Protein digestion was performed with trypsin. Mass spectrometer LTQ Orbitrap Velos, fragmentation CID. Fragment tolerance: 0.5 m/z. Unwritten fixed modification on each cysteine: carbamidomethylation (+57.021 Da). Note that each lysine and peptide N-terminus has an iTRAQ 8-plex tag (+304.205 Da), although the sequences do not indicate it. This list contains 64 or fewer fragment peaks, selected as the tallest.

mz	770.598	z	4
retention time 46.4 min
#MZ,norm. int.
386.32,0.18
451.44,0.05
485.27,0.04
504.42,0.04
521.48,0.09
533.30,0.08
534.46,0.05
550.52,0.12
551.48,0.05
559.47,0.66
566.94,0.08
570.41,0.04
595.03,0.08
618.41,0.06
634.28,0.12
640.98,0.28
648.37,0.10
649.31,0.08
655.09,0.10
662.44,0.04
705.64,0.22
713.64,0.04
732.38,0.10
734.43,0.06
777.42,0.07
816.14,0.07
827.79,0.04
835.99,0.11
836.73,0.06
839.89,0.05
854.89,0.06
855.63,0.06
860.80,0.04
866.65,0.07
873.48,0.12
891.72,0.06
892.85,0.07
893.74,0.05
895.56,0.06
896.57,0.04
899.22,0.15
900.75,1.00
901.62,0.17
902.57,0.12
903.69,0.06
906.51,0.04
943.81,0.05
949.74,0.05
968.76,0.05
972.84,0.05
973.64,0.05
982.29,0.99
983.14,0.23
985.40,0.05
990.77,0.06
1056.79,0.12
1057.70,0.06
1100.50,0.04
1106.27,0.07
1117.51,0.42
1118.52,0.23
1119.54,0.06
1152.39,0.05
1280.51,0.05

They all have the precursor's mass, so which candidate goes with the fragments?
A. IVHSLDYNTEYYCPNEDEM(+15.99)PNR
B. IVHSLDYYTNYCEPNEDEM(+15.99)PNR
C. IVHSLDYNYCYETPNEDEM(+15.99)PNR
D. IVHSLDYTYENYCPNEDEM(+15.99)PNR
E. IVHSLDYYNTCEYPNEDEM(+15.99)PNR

E, sequence IVHSLDYYNTCEYPNEDEM(+15.99)PNR. b and y ions that find a matching peak: 14 for A, 14 for B, 15 for C, 13 for D and 19 for E.

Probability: 99%
What each peak is:
b12++: 900.75
b13++: 982.29
y9++: 559.47
y9: 1117.51
y10++: 640.98
y9 iso1: 1118.52
b9++ or y11++: 705.64
y3: 386.32
y13++ or b11++: 835.99
b8++: 648.37
y4: 533.30
y6: 777.42
y14++: 892.85
y10: 1280.51
y7: 906.51
y9-NH3: 1100.50
y5: 662.44